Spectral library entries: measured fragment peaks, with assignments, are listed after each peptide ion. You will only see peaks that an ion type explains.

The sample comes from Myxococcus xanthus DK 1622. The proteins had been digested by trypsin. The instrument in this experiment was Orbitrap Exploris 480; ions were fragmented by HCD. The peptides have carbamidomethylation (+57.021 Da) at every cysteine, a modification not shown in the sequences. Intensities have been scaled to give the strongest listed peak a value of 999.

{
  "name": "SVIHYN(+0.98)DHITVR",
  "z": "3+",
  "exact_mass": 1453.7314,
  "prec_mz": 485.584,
  "productMz": [257.162, 313.192, 358.209, 370.707, 375.235, 385.857, 414.212, 423.552, 428.222, 467.225, 488.320, 509.754, 531.185, 569.278, 578.281, 625.380, 634.826, 727.875, 740.411, 830.365, 855.432, 1018.500],
  "ab": [122, 290, 112, 333, 679, 526, 99, 514, 192, 234, 523, 656, 147, 128, 999, 253, 213, 149, 246, 195, 443, 666],
  "ann": ["y2-NH3", "y5²⁺", "y3-NH3", "y6²⁺", "y3", "y9³⁺", "internal-IHY", "y10³⁺", "y7²⁺", "internal-DHIT", "y4", "y8²⁺", "internal-HYN(+0.98)D", "y9-H2O²⁺", "y9²⁺", "y5", "y10²⁺", "parent²⁺", "y6", "b7", "y7", "y8"]
}
Probability correct: 99%